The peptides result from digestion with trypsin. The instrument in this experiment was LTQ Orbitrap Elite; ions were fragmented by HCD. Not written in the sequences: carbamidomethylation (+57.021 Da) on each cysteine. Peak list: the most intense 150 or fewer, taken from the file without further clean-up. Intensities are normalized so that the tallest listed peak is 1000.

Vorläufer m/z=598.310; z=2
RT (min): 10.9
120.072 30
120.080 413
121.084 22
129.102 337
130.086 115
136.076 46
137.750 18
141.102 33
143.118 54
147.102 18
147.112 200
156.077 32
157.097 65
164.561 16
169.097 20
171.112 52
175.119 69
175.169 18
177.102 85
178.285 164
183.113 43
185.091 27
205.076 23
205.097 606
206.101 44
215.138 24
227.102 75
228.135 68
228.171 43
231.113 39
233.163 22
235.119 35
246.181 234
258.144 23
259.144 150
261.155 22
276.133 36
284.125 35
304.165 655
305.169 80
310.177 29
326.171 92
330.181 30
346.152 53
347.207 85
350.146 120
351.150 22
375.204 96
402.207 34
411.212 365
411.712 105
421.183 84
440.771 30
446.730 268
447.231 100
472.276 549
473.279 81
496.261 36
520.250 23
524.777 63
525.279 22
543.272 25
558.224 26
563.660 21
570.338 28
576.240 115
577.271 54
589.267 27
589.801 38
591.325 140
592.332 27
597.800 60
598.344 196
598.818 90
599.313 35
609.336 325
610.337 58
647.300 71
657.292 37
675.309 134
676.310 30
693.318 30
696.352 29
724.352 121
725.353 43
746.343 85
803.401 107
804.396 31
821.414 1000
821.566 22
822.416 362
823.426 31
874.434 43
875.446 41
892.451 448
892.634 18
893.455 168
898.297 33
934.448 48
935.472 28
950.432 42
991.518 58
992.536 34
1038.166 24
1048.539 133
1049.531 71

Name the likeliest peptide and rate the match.
FGVAPDHPEVK
Certainty: near certain
Lower-ranked matches: none close

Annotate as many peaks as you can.
F immonium at 120.080, F immonium iso1 at 121.084, y1-H2O at 129.102, y1-NH3 at 130.086, int AP-CO at 141.102, int VA-CO at 143.118, y1 at 147.112, int GV at 157.097, int AP at 169.097, int VA at 171.112, a2 at 177.102, b2 at 205.097, b2 iso1 at 206.101, int PE at 227.102, int GVA at 228.135, y2-H2O at 228.171, int HP at 235.119, y2 at 246.181, int APD at 284.125, b3 at 304.165, b3 iso1 at 305.169, int PEV at 326.171, a4 at 347.207, int PDH at 350.146, int PDH iso1 at 351.150, b4 at 375.204, y7-H2O++ at 402.207, y7++ at 411.212, y7++ iso1 at 411.712, int APDH at 421.183, y8++ at 446.730, y8++ iso1 at 447.231, y4 at 472.276, y4 iso1 at 473.279, y9++ at 496.261, y10++ at 524.777, y10++ iso1 at 525.279, int PDHPE at 576.240, precursor-NH3++ at 589.801, y5-H2O at 591.325, y5-H2O iso1 at 592.332, y5 at 609.336, y5 iso1 at 610.337, int PDHPEV at 675.309, int PDHPEV iso1 at 676.310, y7-H2O at 803.401, y7 at 821.414, y7 iso1 at 822.416, y7 iso2 at 823.426, y8-H2O at 874.434, y8-H2O iso1 at 875.446, y8 at 892.451, y8 iso1 at 893.455, b9 at 950.432, y9 at 991.518, y10 at 1048.539